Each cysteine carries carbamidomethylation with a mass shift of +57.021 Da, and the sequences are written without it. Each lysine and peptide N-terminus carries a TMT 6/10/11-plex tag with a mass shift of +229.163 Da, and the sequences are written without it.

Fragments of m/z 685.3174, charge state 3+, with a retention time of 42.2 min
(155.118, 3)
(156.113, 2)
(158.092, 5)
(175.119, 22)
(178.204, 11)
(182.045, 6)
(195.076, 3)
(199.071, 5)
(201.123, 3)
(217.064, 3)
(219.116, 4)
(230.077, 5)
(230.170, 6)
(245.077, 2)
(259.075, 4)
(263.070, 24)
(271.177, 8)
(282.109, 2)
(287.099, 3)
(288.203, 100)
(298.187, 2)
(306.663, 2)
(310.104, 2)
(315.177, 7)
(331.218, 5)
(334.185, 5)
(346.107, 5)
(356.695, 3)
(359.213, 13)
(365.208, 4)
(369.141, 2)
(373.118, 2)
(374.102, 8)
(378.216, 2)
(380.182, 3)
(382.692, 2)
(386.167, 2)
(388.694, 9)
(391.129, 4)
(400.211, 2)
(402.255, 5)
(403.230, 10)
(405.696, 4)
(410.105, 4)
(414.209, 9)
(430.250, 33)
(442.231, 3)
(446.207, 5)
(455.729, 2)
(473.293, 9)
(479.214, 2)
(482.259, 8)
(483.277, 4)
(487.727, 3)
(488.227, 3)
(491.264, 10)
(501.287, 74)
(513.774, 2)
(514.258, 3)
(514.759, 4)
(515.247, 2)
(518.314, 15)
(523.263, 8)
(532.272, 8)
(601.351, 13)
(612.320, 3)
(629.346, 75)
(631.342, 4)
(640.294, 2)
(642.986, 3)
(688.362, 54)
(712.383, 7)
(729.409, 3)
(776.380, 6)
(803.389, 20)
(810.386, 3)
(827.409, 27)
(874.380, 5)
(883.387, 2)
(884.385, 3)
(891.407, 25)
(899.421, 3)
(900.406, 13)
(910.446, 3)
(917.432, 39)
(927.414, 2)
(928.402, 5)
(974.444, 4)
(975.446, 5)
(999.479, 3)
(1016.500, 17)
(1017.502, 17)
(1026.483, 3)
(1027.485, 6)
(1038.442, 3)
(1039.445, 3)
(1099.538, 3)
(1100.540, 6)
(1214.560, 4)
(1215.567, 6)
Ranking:
1. EAAQM(ox)DM(ox)VNDGVEDLR (99%)
PTMs: oxidation on M5 and oxidation on M7
Calculated mass: 2052.9295 Da
Precursor error: +0.4 ppm
Share of listed intensity explained: 75%
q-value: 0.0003
Protein: Glutathione S-transferase P 1 (Gstp1, P19157)
Species: Mus musculus
Observed mass: 2052.930 Da
Peak annotations: 158.09 (y1-NH3), 175.12 (y1), 230.08 (internal ND), 230.17 (cleaved tag), 245.08 (internal ED), 263.07 (internal M(ox)D), 271.18 (y2-NH3), 287.10 (internal NDG), 288.20 (y2), 331.22 (a1), 359.21 (b1), 386.17 (internal VNDG), 391.13 (internal QM(ox)D), 402.26 (a2), 403.23 (y3), 410.11 (internal M(ox)DM(ox)), 430.25 (b2), 473.29 (a3), 483.28 (b3-H2O), 501.29 (b3), 514.26 (y4-H2O), 515.25 (y4-NH3), 532.27 (y4), 601.35 (a4), 612.32 (b4-NH3), 629.35 (b4), 631.34 (y5), 688.36 (y6), 712.38 (b5-CH4SO), 776.38 (b5), 803.39 (y7), 827.41 (b6-CH4SO), 874.38 (b6-NH3), 891.41 (b6), 899.42 (y8-H2O), 900.41 (y8-NH3), 917.43 (y8), 974.44 (b7-CH4SO), 975.45 (b7-CH4SO 13C), 999.48 (y9-NH3), 1016.50 (y9), 1017.50 (y9 13C), 1038.44 (b7), 1039.45 (b7 13C), 1099.54 (y10-CH4SO), 1214.56 (y11-CH4SO)

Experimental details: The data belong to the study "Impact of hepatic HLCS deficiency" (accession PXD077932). The sample comes from Mus musculus. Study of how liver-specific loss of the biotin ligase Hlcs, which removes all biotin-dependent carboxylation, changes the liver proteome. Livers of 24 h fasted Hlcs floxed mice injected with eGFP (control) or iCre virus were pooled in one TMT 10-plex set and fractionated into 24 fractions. Peptides were produced with trypsin as the protease. Fragmentation was carried out by HCD, with Orbitrap Fusion Lumos as the instrument.